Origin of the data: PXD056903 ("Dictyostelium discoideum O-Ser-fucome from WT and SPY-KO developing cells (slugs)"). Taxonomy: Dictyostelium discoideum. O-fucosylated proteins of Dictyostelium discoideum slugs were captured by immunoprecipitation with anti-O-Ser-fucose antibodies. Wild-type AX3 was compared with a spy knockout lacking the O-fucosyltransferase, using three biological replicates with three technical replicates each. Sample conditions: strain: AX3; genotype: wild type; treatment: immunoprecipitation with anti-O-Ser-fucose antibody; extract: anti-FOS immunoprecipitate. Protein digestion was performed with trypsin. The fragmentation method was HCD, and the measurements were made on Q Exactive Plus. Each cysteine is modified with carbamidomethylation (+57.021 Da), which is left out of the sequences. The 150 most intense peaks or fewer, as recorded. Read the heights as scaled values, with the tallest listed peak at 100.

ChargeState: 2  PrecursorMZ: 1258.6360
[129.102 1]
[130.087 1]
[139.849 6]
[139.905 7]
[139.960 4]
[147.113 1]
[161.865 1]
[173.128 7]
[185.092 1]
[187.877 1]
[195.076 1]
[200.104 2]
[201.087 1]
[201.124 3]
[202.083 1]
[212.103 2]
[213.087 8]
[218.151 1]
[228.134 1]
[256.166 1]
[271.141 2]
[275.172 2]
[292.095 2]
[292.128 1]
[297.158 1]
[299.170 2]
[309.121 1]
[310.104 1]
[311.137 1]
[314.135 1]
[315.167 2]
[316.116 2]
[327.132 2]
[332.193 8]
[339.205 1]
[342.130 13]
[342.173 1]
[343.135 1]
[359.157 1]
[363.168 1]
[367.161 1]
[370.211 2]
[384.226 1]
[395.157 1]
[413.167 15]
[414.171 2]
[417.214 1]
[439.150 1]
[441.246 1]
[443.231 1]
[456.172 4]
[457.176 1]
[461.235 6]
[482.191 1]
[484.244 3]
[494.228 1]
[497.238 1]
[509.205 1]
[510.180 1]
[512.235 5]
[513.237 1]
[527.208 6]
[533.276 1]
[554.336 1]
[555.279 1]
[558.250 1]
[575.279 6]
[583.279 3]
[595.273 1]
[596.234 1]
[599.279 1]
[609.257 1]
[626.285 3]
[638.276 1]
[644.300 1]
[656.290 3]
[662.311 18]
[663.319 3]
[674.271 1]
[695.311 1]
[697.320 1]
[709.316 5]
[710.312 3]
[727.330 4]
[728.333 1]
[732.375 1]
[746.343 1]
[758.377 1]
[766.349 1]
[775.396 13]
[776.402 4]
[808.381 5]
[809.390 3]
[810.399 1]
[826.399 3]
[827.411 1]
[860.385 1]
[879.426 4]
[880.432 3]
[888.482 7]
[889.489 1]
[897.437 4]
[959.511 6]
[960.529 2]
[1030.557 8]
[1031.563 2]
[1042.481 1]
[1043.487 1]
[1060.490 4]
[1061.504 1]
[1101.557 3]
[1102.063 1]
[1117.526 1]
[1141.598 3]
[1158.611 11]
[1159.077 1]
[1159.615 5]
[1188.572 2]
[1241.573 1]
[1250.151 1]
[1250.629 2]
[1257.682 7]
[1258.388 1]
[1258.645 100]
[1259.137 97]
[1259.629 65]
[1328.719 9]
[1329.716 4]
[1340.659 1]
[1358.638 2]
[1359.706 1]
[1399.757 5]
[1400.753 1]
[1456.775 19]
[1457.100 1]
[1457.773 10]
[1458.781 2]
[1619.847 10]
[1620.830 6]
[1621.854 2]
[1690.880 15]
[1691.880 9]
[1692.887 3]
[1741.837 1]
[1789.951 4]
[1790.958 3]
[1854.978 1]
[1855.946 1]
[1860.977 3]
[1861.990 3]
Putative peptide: SINPDEAVAYGAAVQAAILSNEGGAK [very strong, 99%]
Mods: none; Monoisotopic mass: 2515.2554 Da; Mass error: +0.8 ppm; Explained intensity: 86%; Neutral mass: 2515.257 Da; Stretches of unproven order: S1-I2, P4-E6, A13-V14
Fragment ions: 129.102 y1-H2O, 130.087 y1-NH3, 147.113 y1, 173.128 a2, 185.092 PD-CO internal, 200.104 QA internal, 201.087 EA internal, 201.124 b2, 202.083 SN internal, 212.103 NP internal, 213.087 PD internal, 218.151 y2, 228.134 IN internal, 256.166 AAI internal, 271.141 QAA internal, 275.172 y3, 292.128 AYG internal, 297.158 b3-H2O, 299.170 AVQ internal, 315.167 b3, 316.116 DEA internal, 327.132 NPD internal, 332.193 y4, 342.130 PDE internal, 343.135 PDE internal 13C, 363.168 AYGA internal, 370.211 AAVQ internal, 384.226 QAAI internal, 413.167 PDEA internal, 414.171 PDEA internal 13C, 443.231 y5-H2O, 456.172 NPDE internal, 457.176 NPDE internal 13C, 461.235 y5, 512.235 PDEAV internal, 513.237 PDEAV internal 13C, 558.250 y6-NH3, 575.279 y6, 638.276 b6-H2O, 644.300 y7-H2O, 656.290 b6, 662.311 y7, 663.319 y7 13C, 709.316 b7-H2O, 727.330 b7, 728.333 b7 13C, 758.377 y8-NH3, 775.396 y8, 776.402 y8 13C, 808.381 b8-H2O, 809.390 b8-H2O 13C, 810.399 b8-H2O 13C2, 826.399 b8, 879.426 b9-H2O, 880.432 b9-H2O 13C, 888.482 y9, 889.489 y9 13C, 897.437 b9, 959.511 y10, 1030.557 y11, 1031.563 y11 13C, 1042.481 b10-H2O, 1043.487 b10-H2O 13C, 1060.490 b10, 1101.557 y23^2, 1102.063 y23^2 13C, 1117.526 b11, 1141.598 y12-NH3, 1158.611 y12, 1159.615 y12 13C, 1188.572 b12, 1241.573 b13-H2O, 1258.645 parent^2, 1259.137 parent^2 13C, 1259.629 parent^2 13C2, 1328.719 y14, 1329.716 y14 13C, 1340.659 b14-H2O, 1399.757 y15, 1400.753 y15 13C, 1456.775 y16, 1457.773 y16 13C, 1458.781 y16 13C2, 1619.847 y17, 1690.880 y18, 1691.880 y18 13C, 1692.887 y18 13C2, 1789.951 y19, 1790.958 y19 13C, 1854.978 b19, 1860.977 y20, 1861.990 y20 13C